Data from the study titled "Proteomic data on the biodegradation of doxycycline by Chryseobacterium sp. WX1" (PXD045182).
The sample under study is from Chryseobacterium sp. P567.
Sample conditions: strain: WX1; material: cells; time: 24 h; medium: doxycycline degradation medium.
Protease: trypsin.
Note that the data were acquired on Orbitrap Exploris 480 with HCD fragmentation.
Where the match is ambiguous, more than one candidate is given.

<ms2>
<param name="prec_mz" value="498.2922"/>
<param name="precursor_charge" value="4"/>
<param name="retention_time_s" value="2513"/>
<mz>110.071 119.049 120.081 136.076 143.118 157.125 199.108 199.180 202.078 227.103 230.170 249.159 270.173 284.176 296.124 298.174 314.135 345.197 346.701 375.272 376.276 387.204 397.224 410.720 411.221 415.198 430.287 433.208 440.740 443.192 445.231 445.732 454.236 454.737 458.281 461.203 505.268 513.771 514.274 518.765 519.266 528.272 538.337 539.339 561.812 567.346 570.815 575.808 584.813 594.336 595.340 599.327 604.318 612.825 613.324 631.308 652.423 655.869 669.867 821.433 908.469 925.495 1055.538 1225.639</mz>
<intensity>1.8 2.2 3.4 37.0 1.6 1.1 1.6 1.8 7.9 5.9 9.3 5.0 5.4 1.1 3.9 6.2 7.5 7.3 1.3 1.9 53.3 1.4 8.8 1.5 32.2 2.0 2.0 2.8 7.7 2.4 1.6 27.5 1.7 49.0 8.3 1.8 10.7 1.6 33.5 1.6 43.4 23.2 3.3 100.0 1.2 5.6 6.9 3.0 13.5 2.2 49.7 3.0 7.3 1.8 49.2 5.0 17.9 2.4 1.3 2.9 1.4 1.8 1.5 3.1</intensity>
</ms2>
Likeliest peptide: [TMT6plex]-DIHPESFLGIIYK[TMT6plex], 99%
Mods: a TMT 6/10/11-plex tag on the N-terminus and a TMT 6/10/11-plex tag on K13; Mass error: +2.8 ppm; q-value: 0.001; Neutral mass: 1989.140 Da
Fragment ions: 110.071 immonium H | 120.081 immonium F | 136.076 immonium Y | 199.108 internal PE-CO | 227.103 internal PE | 230.170 tag ion | 270.173 y(2)^2 | 296.124 internal PES-H2O | 298.174 b(3)^2 | 314.135 internal PES | 345.197 b(1) | 346.701 b(4)^2 | 376.276 y(1) | 411.221 b(5)^2 | 430.287 a(2) | 445.732 b(6)-H2O^2 | 454.737 b(6)^2 | 458.281 b(2) | 461.203 internal PESF | 519.266 b(7)-H2O^2 | 528.272 b(7)^2 | 539.339 y(2) | 567.346 a(3) | 575.808 b(8)-H2O^2 | 584.813 b(8)^2 | 595.340 b(3) | 604.318 b(9)-H2O^2 | 613.324 b(9)^2 | 631.308 internal PESFLG | 652.423 y(3) | 669.867 b(10)^2 | 821.433 b(5) | 908.469 b(6) | 1055.538 b(7) | 1225.639 b(9)